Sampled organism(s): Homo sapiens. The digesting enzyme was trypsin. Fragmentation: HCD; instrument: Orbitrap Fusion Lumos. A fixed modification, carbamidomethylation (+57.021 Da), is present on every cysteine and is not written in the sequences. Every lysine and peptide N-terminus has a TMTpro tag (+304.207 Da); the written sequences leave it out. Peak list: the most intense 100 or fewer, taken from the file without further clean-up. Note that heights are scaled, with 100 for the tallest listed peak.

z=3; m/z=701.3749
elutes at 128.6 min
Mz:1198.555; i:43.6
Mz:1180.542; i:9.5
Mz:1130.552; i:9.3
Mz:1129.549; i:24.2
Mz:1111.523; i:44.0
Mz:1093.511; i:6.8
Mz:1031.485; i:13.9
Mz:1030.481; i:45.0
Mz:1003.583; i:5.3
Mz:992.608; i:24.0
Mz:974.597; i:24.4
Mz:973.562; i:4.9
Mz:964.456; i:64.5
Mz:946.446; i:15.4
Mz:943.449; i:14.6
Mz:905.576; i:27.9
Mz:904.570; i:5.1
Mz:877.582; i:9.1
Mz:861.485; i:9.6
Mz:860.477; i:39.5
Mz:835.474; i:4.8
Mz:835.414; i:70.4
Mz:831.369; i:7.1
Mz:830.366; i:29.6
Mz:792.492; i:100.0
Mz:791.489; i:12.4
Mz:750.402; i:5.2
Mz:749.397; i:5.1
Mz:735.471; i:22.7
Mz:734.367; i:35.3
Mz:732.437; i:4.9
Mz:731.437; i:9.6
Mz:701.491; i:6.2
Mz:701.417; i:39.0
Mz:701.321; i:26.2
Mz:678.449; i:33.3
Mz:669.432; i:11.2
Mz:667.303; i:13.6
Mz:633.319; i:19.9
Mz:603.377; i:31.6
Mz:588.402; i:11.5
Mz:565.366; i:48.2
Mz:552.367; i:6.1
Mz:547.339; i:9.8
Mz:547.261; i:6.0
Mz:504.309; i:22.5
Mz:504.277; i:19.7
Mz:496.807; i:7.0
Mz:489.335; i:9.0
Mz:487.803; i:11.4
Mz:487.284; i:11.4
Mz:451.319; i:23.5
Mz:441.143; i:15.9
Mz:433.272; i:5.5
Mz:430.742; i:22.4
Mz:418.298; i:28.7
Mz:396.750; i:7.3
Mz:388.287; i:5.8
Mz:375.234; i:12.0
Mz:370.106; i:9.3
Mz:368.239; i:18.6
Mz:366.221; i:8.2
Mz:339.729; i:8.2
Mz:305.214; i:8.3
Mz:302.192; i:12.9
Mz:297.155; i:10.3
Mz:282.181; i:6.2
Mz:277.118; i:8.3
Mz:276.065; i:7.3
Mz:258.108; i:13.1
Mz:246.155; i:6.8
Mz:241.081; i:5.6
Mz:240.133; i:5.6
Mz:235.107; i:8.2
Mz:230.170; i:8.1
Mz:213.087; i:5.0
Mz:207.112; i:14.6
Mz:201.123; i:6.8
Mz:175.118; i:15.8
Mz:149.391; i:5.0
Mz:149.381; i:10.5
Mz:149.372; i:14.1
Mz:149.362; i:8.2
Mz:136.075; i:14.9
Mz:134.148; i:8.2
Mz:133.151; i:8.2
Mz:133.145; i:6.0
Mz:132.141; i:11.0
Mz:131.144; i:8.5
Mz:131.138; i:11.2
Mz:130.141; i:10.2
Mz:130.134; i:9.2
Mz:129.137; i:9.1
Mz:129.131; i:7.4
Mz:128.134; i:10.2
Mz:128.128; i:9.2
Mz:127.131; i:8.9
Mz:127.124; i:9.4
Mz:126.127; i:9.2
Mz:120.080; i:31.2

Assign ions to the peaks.
- 126.127: reporter ion
- 127.124: reporter ion
- 127.131: reporter ion
- 128.128: reporter ion
- 128.134: reporter ion
- 129.131: reporter ion
- 129.137: reporter ion
- 130.134: reporter ion
- 130.141: reporter ion
- 131.138: reporter ion
- 131.144: reporter ion
- 132.141: reporter ion
- 133.145: reporter ion
- 133.151: reporter ion
- 134.148: reporter ion
- 136.075: imm. Y
- 175.118: y1
- 246.155: y2
- 305.214: intact tag
- 433.272: b1
- 487.284: b2-17
- 504.309: b2
- 603.377: b3
- 667.303: y5
- 731.437: b4
- 732.437: b4 M+1
- 830.366: y6
- 831.369: y6 M+1
- 860.477: b5
- 861.485: b5 M+1
- 943.449: y7
- 973.562: b6
- 1030.481: y8
- 1031.485: y8 M+1
- 1129.549: y9
- 1130.552: y9 M+1

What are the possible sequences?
{"QAVQELVSLYYEEAR": "secure"}
Probable co-eluting peptide: LFIGGLSFETTEESLR, 3+, precursor 701.71. Ions: y3 375.234, y4 504.277, b2 565.366, y5 633.319, b3 678.449, y6 734.367, b4 735.471, b5 792.492, y7 835.414, b6 905.576, y8 964.456, b7 992.608, y9 1111.523, y10 1198.555